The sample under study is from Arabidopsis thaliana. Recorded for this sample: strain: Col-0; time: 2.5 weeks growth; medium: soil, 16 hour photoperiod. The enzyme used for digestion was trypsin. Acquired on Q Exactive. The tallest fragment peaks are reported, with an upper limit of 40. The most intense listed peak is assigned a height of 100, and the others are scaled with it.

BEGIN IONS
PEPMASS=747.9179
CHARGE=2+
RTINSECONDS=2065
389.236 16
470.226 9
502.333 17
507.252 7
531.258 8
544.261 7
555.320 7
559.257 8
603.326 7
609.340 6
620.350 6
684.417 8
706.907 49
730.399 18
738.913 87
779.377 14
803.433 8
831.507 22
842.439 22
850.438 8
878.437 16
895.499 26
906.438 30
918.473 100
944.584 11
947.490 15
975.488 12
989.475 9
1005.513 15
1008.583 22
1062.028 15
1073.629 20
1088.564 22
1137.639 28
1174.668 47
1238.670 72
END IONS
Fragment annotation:
y_3 +IEK: 389.236
y_4 +L: 502.333
y_7 +FM(ox)V: 895.499
y_8 +L: 1008.583
y_9 +E: 1137.639
y_10 +T: 1238.670
y_8-CH4SO: 944.584
y_9-CH4SO: 1073.629
y_10-CH4SO: 1174.668
b_4-NH3: 470.226
b_8-H2O: 975.488
b_9-H2O: 1088.564
precursor-H2O++: 738.913
Peptide: QKTELFM(ox)VLIEK - confident, 99%
Mods: oxidation on M7; Precursor error: +3.3 ppm; Cleavages seen: 6 of 11; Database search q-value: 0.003